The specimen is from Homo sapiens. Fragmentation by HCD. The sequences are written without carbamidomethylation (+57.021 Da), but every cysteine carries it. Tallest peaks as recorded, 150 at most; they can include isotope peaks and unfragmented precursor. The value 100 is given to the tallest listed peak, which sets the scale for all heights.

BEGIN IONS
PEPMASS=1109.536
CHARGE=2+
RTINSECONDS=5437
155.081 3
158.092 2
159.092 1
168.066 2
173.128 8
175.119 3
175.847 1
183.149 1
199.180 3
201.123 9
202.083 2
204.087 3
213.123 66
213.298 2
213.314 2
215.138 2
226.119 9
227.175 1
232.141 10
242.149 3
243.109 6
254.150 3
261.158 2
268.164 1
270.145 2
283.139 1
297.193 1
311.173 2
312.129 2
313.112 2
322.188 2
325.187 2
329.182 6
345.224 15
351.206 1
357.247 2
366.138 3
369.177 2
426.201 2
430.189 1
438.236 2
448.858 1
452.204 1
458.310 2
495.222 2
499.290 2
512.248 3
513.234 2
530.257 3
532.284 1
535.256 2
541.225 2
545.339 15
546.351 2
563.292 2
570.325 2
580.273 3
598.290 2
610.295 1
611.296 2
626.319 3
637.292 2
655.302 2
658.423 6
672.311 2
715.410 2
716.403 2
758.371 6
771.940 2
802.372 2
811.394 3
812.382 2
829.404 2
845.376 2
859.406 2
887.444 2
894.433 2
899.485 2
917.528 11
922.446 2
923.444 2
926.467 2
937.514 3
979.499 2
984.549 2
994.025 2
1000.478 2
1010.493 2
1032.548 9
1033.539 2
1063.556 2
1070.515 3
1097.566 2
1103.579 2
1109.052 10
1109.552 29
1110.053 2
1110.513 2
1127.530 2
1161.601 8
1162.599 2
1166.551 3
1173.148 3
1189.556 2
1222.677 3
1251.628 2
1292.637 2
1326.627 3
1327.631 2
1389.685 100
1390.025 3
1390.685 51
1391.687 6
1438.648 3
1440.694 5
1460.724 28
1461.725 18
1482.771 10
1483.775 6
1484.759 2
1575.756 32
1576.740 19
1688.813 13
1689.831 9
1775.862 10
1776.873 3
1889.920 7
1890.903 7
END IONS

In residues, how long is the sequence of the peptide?
20 residues.

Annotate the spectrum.
175.119  y1 +R
232.141  y2 +G
345.224  y3 +L
458.310  y4 +I
545.339  y5 +S
658.423  y6 +I
917.528  y8 +CV
1032.548  y9 +D
1161.601  y10 +E
1292.637  y11 +M
1389.685  y12 +P
1460.724  y13 +A
1575.756  y14 +D
1688.813  y15 +L
1775.862  y16 +S
1889.920  y17 +N
201.123  b2 +SL
329.182  b3 +Q
530.257  b5 +NS
758.371  b7 +LD
829.404  b8 +A
926.467  b9 +P
158.092  y1-17
1000.478  y18-18^2
311.173  b3-18
426.201  b4-17
512.248  b5-18
513.234  b5-17
626.319  b6-17
811.394  b8-18
812.382  b8-17
173.128  a2
1109.552  p^2
199.180  IL-28 internal
202.083  NS internal
227.175  IL internal
242.149  LQ internal
243.109  QN internal
1110.053  p^2 13C
1162.599  y10 13C
1390.685  y12 13C
1391.687  y12 13C2
1461.725  y13 13C
1689.831  y15 13C
1776.873  y16 13C

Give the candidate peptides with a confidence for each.
SLQNSLDAPMEDCVISILGR (fairly high)

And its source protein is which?
Protein 4.2 (EPB42, P16452), residues 609 to 628.

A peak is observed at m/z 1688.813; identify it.
The peak at m/z 1688.813 comes from y15, that is, the last 15 residues (LDAPMEDCVISILGR), charge 1+.

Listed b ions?
b2, b3, b5, b7, b8 and b9.

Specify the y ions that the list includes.
y1, y2, y3, y4, y5, y6, y8, y9, y10, y11, y12, y13, y14, y15, y16 and y17.